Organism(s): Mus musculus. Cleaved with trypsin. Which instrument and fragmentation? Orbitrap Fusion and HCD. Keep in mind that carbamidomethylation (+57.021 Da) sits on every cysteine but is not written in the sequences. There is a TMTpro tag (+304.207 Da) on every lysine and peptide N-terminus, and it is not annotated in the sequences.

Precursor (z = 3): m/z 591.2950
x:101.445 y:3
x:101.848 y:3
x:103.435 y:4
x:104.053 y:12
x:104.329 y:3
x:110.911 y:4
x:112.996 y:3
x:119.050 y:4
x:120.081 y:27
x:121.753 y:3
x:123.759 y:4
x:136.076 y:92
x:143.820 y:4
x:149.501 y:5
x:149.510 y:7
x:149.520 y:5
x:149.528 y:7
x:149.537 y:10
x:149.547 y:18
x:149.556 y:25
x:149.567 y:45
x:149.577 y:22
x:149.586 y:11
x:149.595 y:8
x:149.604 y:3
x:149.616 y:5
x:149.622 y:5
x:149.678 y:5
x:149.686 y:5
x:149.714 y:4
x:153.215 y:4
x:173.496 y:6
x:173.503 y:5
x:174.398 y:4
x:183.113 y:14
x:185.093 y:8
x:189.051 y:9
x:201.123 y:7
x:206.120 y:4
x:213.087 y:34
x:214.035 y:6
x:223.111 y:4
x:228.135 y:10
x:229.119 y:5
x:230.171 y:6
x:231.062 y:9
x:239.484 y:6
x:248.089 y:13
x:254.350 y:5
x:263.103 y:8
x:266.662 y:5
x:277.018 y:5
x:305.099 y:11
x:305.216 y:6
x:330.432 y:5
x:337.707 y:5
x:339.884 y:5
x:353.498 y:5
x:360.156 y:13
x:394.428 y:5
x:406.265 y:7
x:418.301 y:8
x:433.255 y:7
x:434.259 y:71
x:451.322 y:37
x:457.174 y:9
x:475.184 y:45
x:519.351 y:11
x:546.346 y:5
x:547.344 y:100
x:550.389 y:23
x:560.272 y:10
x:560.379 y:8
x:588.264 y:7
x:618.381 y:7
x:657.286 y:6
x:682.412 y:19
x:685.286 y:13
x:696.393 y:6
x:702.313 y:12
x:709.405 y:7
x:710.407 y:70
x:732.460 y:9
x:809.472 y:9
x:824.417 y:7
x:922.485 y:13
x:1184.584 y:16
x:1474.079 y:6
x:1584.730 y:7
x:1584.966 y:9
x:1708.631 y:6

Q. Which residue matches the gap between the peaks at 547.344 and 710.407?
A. The gap comes to 163.063. The residue that fits is tyrosine (Y), residue mass 163.063.

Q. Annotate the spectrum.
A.
- 248.089: y2
- 434.259: b1
- 547.344: b2
- 710.407: b3
- 922.485: b5
- 1184.584: b7
- 231.062: y2-NH3
- 406.265: a1
- 519.351: a2
- 682.412: a3
- 360.156: internal-PDF
- 475.184: internal-PDFD
- 588.264: internal-PDFDL
- 702.313: internal-PDFDLN
- 120.081: imm(F)
- 136.076: imm(Y)
- 305.216: whole tag

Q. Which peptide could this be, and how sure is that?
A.
1. ELYPDFDLNLND [98%]

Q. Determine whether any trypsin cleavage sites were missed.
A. Count: 0.